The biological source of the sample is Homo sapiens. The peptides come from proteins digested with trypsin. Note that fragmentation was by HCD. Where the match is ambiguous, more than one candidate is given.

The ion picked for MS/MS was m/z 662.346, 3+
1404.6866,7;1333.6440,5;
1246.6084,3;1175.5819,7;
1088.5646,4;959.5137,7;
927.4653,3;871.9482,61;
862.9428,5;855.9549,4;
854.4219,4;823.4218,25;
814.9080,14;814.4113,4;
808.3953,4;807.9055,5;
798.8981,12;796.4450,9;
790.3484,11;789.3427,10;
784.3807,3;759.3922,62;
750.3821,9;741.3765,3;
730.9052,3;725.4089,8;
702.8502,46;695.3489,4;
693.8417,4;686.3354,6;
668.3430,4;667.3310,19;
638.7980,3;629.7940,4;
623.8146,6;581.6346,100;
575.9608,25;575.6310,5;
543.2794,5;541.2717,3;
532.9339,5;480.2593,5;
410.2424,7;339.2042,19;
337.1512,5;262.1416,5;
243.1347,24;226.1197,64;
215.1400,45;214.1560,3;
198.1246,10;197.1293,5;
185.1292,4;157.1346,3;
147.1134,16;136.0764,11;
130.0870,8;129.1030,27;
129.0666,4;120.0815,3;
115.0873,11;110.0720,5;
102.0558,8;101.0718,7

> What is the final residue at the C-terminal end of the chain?
Lysine [K].

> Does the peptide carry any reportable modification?
No reportable modification.

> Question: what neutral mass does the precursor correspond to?
M = (m/z − 1.00728) × 3 = 1984.016 Da.

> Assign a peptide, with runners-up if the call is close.
- LEPQIASASEYAHRGLDK | very high, 99%

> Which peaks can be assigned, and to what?
147.11  y1 +K
262.14  y2 +D
725.41  y6
796.45  y7 +A
959.51  y8 +Y
480.26  y8 2+
1175.58  y10 +SE
623.81  y11 2+ +A
1333.64  y12 +S
667.33  y12 2+
1404.69  y13 +A
702.85  y13 2+
759.39  y14 2+ +I
823.42  y15 2+ +Q
871.95  y16 2+ +P
581.63  y16 3+
243.13  b2 +LE
129.10  y1-H2O
130.09  y1-NH3
693.84  y13-H2O 2+
750.38  y14-H2O 2+
814.41  y15-H2O 2+
814.91  y15-NH3 2+
862.94  y16-H2O 2+
927.47  y17-H2O 2+
215.14  a2
157.13  int IA-CO
185.13  int IA
198.12  int PQ-CO
226.12  int PQ
339.20  int PQI
410.24  int PQIA
101.07  Q immonium
102.06  E immonium
110.07  H immonium
136.08  Y immonium